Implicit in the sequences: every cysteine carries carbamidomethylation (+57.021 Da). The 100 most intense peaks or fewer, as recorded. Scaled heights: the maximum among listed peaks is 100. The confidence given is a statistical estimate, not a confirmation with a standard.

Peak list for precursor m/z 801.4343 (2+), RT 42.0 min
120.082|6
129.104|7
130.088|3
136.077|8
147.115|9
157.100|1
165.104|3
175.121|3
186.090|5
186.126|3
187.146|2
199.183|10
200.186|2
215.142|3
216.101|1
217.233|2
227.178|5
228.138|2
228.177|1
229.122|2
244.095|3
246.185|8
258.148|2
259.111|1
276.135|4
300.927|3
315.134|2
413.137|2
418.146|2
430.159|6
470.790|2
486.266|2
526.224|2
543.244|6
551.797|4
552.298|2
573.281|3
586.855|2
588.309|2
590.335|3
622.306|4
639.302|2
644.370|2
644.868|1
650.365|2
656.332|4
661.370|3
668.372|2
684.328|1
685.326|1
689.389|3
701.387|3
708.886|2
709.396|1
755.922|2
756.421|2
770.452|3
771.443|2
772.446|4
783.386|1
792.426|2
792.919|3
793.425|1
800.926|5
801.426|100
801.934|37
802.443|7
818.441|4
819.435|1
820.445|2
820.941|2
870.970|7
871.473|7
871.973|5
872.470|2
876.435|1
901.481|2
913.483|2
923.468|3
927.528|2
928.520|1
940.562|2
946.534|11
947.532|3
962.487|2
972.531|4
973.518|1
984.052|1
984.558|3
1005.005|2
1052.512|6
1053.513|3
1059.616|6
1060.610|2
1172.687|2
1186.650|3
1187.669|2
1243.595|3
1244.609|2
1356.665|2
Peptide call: ANEDLIKESNEIVK
Match confidence: 0.99
Precursor error: +14.5 ppm
Explained intensity: 59%
Backbone bonds with an ion: 10 of 13
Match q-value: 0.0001
Source protein: Ribonuclease J (rnj, A0AAW9K6W0)
Residues the ladder does not order: A1-N2, S9-E11
Interpreted peaks: 129.104 = y1-H2O | 130.088 = y1-NH3 | 147.115 = y1 | 186.090 = b2 | 246.185 = y2 | 315.134 = b3 | 413.137 = b4-NH3 | 430.159 = b4 | 526.224 = b5-NH3 | 543.244 = b5 | 586.855 = y10++ | 622.306 = b11++ | 639.302 = b6-NH3 | 644.370 = y11++ | 644.868 = y11++ M+1 | 656.332 = b6 | 689.389 = y6 | 708.886 = y12++ | 792.426 = parent-H2O++ | 792.919 = parent-NH3++ | 793.425 = parent-NH3++ M+1 | 801.426 = parent++ | 801.934 = parent++ M+1 | 802.443 = parent++ M+2 | 818.441 = y7 | 913.483 = b8 | 928.520 = y8-H2O | 946.534 = y8 | 947.532 = y8 M+1 | 1059.616 = y9 | 1060.610 = y9 M+1 | 1172.687 = y10 | 1243.595 = b11 | 1244.609 = b11 M+1 | 1356.665 = b12

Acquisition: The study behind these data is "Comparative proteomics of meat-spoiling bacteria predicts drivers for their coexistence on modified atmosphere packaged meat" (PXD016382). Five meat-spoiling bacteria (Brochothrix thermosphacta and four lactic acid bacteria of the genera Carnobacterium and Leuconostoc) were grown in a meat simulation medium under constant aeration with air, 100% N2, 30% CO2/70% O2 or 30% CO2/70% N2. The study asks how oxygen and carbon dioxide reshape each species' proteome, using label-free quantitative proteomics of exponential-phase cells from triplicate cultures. The sample: material: bacterial cells; medium: meat simulation medium; time: exponential growth phase. Proteins were subjected to digestion with trypsin. Spectra were recorded on Q Exactive HF-X using HCD fragmentation.